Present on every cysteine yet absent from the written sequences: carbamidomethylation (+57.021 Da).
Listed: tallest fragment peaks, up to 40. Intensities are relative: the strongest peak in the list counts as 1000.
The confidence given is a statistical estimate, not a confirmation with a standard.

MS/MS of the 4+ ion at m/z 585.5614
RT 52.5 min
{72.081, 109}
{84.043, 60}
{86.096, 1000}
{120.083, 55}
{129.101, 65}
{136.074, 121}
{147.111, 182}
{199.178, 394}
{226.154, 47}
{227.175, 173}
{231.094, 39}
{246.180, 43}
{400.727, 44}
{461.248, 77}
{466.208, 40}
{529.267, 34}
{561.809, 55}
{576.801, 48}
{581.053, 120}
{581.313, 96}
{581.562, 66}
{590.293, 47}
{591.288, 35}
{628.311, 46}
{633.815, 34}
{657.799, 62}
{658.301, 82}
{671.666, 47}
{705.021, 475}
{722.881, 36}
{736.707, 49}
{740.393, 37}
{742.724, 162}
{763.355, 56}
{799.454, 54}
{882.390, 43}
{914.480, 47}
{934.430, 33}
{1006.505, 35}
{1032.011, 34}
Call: ILTEGEKWENPKDPDEVLVK, 90%
Modified residues: none; Formula: C105H167N25O35; Calculated monoisotopic mass: 2338.2056 Da; Matched intensity: 75%; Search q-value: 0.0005; Precursor neutral mass: 2338.216 Da
Ion assignments: y1 147.111; y2 246.180; y7 799.454; y8 914.480; y16 3+ 628.311; y17 2+ 1006.505; y18 3+ 705.021; y19 3+ 742.724; b2 227.175; y1-H2O 129.101; y10-NH3 2+ 561.809; a2 199.178; parent-H2O 4+ 581.053; parent-NH3 4+ 581.313; PK internal 226.154; immonium V 72.081; immonium E-H2O 84.043; immonium L/I 86.096; parent-NH3 4+ isotope 581.562

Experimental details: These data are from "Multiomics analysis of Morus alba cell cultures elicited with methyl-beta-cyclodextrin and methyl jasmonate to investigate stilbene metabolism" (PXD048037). The sample was taken from Morus alba. Conditions of this sample: material: suspension culture cells; extract: total protein, phenol extraction, tryptic digest; treatment: control (unelicited); time: 24 h. Protease: trypsin. Peptides were fragmented with CID and the spectra were recorded on 6550 iFunnel Q-TOF LC/MS.